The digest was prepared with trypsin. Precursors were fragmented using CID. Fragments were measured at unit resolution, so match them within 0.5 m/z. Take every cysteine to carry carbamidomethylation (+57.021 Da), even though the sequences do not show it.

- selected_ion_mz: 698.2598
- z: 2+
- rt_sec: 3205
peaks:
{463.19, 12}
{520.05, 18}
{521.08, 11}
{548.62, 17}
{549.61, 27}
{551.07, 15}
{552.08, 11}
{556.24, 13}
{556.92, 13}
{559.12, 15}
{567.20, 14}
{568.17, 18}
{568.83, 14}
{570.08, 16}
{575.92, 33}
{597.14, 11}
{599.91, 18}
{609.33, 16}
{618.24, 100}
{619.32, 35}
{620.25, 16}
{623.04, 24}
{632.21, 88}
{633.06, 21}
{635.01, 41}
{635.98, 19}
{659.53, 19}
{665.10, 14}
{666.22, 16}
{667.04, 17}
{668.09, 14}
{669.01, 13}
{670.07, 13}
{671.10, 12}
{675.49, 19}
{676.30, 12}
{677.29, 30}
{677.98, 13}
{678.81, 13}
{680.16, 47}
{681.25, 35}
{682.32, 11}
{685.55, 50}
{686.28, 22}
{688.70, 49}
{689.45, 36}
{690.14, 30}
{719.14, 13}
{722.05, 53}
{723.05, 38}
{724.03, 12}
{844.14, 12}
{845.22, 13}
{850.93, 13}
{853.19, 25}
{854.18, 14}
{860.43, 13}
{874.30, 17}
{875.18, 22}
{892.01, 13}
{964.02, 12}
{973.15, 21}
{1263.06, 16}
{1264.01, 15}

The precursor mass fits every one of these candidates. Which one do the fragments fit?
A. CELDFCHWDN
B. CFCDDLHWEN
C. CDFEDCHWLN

C
b and y ions that find a matching peak: 4 for A, 4 for B and 10 for C.

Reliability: almost certain, 99%
Labelled peaks: 618.24: y9^2; 632.21: b9^2; 575.92: b8^2; 690.14: precursor-17^2; 667.04: b5; 844.14: y6